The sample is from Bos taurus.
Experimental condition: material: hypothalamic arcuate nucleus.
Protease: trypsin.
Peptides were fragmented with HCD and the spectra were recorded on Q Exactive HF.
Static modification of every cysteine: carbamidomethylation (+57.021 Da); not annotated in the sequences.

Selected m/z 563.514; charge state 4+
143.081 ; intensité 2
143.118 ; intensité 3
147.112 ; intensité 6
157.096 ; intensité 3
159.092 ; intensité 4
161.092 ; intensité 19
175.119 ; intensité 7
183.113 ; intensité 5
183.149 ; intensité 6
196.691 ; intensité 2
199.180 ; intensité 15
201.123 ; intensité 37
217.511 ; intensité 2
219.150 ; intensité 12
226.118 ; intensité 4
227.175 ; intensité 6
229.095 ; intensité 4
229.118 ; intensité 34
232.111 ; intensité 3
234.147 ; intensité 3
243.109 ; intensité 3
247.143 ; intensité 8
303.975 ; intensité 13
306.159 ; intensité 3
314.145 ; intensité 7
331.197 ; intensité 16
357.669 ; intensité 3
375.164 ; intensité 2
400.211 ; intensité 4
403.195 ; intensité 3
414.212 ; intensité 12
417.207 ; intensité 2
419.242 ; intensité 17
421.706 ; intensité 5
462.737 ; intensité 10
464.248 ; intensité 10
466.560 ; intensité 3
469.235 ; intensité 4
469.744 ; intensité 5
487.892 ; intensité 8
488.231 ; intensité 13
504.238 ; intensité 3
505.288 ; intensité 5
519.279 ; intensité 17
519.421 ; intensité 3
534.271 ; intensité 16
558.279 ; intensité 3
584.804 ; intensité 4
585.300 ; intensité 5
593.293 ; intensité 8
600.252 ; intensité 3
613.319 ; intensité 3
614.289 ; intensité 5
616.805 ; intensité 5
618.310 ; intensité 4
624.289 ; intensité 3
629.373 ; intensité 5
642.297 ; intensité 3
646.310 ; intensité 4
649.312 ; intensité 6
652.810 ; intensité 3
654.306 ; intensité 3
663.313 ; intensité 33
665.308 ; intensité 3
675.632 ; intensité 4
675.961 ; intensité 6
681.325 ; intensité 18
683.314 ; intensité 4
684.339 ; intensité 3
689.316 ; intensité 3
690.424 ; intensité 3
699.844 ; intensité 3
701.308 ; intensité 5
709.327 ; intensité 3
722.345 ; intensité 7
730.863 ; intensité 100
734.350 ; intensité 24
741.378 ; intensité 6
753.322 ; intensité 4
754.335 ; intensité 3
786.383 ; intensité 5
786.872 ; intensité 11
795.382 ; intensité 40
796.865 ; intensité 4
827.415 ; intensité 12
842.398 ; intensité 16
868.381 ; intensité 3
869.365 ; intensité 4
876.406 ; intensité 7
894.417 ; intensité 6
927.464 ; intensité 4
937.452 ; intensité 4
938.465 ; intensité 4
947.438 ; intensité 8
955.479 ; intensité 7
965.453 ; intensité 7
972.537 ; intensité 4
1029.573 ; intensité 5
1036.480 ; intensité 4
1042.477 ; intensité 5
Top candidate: YREAHGLPIMESNCFDPSK
Chance of being right: 0.90
Molecular formula: C97H147N27O31S2
Explained intensity: 12%
Cleavages seen: 10 of 18
Protein match: NADH dehydrogenase [ubiquinone] 1 beta subcomplex subunit 11, mitochondrial (NDUFB11, Q8HXG5)
Measured neutral mass: 2250.027 Da
Stretches of unproven order: Y1-G6, E11-N13, F15-D16
Peak identities: 147.112 y1 | 157.096 y3-H2O^2 | 234.147 y2 | 331.197 y3 | 357.669 b6^2 | 414.212 b7^2 | 462.737 b8^2 | 519.279 b9^2 | 584.804 b10^2 | 593.293 y5 | 753.322 y6 | 827.415 b7